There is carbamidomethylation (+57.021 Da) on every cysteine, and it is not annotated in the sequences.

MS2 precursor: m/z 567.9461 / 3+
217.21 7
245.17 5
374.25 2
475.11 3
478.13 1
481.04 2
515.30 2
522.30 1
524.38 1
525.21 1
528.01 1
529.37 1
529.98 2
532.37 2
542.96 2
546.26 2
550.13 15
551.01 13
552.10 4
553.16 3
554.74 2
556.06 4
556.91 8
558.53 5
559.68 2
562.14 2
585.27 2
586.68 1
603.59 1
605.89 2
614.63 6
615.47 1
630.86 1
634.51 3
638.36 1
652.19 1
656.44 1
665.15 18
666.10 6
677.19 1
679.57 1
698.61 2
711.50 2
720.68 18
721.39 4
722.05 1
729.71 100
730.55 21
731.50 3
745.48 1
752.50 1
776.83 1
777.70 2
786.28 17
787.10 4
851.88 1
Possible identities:
1. MIETQPTDRDDRPK [firm]
Molecular formula: C69H116N22O26S | Bonds covered: 5 of 13 | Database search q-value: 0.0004 | Neutral mass: 1700.816 Da
Peak annotations:
217.21: a2
245.17: b2
475.11: b4
515.30: y4
550.13: y9++
665.15: y11++
729.71: b12++ or y12++
786.28: y6 or y13++

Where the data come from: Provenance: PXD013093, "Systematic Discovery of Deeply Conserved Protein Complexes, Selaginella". Sample organism: Selaginella moellendorffii. Sample details: run type: fraction series; material: green tissue; extract: native protein extract, size exclusion chromatography; fraction: SEC fraction 33. Protease used: trypsin. For these measurements the instrument was Orbitrap Fusion Lumos. Fragment masses are of low resolution, good to about 0.5 m/z.